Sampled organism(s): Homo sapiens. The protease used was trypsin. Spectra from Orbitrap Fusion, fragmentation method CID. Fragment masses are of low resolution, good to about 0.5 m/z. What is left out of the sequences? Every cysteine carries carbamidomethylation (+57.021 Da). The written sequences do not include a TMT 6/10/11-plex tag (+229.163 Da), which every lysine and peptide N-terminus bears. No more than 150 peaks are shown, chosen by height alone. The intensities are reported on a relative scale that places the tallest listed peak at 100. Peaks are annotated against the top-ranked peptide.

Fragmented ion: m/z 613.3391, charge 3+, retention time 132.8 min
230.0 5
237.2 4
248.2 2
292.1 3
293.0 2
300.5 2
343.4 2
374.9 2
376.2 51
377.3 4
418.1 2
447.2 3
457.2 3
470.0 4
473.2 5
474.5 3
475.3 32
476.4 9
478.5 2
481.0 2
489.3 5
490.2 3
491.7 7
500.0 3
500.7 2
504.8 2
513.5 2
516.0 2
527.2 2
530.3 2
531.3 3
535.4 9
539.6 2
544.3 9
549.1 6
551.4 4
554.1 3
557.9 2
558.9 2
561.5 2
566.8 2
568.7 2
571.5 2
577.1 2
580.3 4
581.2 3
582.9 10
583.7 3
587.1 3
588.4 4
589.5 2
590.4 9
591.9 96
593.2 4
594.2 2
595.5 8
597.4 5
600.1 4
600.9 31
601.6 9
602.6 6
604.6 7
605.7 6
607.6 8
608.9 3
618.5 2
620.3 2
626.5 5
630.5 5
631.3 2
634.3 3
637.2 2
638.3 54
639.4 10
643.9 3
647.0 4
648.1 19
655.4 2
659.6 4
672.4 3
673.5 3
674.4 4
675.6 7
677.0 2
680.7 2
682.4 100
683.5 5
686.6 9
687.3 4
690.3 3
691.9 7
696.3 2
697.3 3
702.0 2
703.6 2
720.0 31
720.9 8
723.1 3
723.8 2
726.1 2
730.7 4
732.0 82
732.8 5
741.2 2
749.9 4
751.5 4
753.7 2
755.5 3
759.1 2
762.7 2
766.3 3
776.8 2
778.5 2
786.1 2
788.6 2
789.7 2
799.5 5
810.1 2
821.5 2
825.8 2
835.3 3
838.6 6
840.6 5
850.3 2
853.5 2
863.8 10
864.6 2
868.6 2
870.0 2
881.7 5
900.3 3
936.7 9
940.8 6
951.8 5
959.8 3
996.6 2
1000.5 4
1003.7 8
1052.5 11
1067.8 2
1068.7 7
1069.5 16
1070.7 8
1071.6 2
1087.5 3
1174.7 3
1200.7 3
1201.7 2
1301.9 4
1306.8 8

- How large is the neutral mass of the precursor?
  That works out to 1836.995 Da: (m/z − 1.00728) × 3.

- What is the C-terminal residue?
  Lysine, written K.

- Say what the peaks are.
  475.3	y2 +VK
751.5	y4 +LY
838.6	y5 +S
551.4	b3 +SSF
766.3	b5 +SQ
1000.5	b7 +SF
1087.5	b8 +S
544.3	b8(2+)
682.4	b10(2+) +LY
732.0	b11(2+) +V
1069.5	b8-H2O
535.4	b8-H2O(2+)
376.2	y1 or a2
591.9	b9-H2O(2+) or y8-H2O(2+)
600.9	y8(2+) or b9(2+)
638.3	y3 or b4
607.6	parent-H2O(3+)
476.4	y2 iso1
1070.7	b8-H2O iso1

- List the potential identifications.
  SSFSQSFSLYVK [confident, 99%]

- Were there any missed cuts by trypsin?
  No, none.

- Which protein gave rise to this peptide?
  Isoform ATE1-2 of Arginyl-tRNA--protein transferase 1 (ATE1, O95260-2), residues 286 to 297.